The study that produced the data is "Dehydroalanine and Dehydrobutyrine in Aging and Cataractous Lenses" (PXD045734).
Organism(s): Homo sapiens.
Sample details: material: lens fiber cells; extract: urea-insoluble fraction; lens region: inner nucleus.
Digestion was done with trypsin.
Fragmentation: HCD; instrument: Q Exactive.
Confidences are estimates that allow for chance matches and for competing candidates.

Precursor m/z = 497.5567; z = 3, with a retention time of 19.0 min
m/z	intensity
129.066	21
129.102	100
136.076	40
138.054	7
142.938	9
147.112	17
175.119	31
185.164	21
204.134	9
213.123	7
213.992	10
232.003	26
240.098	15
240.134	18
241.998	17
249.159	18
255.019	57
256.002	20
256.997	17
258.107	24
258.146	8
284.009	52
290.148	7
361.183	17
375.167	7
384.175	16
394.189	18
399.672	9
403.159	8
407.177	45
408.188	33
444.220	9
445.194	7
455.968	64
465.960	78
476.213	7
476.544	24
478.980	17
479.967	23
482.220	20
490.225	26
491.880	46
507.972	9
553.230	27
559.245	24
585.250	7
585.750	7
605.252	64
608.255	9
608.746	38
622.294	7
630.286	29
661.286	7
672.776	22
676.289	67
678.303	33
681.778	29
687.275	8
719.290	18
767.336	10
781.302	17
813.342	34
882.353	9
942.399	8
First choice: KEQYEHADEAS[+27.9949]R [0.90]
Modifications: formylation on S11; Explained intensity: 44%; Protein's organism: Homo sapiens
Peaks accounted for: 676.289 is y6 | 605.252 is y5 | 491.880 is prec-NH3+++ | 407.177 is y7++ | 136.076 is imm(Y) | 608.746 is y10-NH3++ | 813.342 is y7 | 408.188 is b6++ | 678.303 is b5 | 175.119 is y1 | 681.778 is y11++ | 553.230 is y9++ | 490.225 is y4 | 258.107 is internal-EQ | 672.776 is y11-H2O++ | 240.134 is b2-H2O | 361.183 is y3 | 240.098 is internal-EQ-H2O | 399.672 is b6-NH3++ | 608.255 is y10-H2O++ | 258.146 is b2 | 942.399 is y8 | 290.148 is y2 | 661.286 is b5-NH3